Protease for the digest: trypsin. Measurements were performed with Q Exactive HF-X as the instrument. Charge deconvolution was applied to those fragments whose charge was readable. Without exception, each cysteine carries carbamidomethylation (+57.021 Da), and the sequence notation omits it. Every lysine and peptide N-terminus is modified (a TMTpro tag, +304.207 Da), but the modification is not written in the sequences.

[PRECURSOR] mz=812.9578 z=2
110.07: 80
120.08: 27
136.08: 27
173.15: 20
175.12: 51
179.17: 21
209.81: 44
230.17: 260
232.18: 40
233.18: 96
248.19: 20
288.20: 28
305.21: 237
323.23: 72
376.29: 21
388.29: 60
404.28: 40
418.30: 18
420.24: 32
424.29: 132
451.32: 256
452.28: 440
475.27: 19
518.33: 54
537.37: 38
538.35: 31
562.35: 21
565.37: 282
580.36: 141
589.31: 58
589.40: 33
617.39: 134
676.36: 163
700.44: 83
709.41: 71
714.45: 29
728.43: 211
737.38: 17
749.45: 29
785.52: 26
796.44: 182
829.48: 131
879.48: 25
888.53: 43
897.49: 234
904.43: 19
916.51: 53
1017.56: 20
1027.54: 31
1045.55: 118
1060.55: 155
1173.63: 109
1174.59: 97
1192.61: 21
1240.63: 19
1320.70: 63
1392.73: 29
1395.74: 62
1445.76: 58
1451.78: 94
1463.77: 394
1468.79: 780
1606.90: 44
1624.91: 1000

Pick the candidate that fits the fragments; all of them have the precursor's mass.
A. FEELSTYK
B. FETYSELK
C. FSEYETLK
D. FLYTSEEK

FLYTSEEK (D).

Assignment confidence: very high, 99%
Fragment assignments:
ion	m/z
imm. F	120.08
imm. Y	136.08
intact tag	305.21
a1	424.29
y1	451.32
b1	452.28
a2	537.37
y2-H2O	562.35
b2	565.37
y2	580.36
a3	700.44
y3	709.41
b3	728.43
y4	796.44
b4	829.48
y5-H2O	879.48
y5	897.49
b5	916.51
a6	1017.56
b6-H2O	1027.54
b6	1045.55
y6	1060.55
y7	1173.63
b7	1174.59
parent	1624.91